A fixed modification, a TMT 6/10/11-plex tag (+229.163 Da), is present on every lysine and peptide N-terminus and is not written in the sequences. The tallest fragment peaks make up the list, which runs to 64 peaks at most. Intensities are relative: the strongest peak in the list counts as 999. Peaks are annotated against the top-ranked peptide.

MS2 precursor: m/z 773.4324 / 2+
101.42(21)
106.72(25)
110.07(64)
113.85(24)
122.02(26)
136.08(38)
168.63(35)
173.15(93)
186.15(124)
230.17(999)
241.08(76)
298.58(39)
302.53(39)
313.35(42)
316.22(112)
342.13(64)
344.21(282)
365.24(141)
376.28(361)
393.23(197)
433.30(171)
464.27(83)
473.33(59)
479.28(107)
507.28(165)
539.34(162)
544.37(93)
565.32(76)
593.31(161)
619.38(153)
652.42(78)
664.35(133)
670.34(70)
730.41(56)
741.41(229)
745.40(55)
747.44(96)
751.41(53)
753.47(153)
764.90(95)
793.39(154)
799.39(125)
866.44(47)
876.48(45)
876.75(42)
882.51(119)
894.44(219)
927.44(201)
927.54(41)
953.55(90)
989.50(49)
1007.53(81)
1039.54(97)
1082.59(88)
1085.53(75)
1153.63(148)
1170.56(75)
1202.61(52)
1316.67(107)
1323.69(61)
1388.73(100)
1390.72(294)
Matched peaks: {"y1": 376.28, "y2": 539.34, "y3": 652.42, "y4": 753.47, "y5": 882.51, "y6": 953.55, "y7": 1082.59, "y8": 1153.63, "b1": 393.23, "b2": 464.27, "b3": 593.31, "b4": 664.35, "b5": 793.39, "b6": 894.44, "b7": 1007.53, "a1": 365.24, "a3": 565.32, "a6": 866.44, "Imm-Y": 136.08, "intact tag": 230.17}
ID: YAEAETLYK
Confidence in the match: very high
Chemical formula: C66[13C]8H114N12[15N]2O21
Monoisotopic mass: 1544.8492 Da
Share of listed intensity explained: 48%
Backbone bonds with an ion: 8 of 8
Source protein: Kinesin light chain (KLC4, A0A8C0NA31)
Protein positions: 410-418
Order not fixed by the main ion series: none

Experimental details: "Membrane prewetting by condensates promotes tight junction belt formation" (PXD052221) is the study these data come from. Sample from Canis lupus familiaris. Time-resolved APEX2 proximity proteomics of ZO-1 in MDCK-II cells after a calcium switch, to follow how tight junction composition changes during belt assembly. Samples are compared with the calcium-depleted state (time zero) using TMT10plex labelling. APEX2 biotin-phenol labelling, SP3 digestion with trypsin, TMT10plex labelling, high-pH fractionation into 6 fractions, nanoLC on Orbitrap Fusion Lumos, data-dependent acquisition. Sample conditions: strain: MDCK-II. Protein cleavage by trypsin. Which instrument? Orbitrap Fusion Lumos.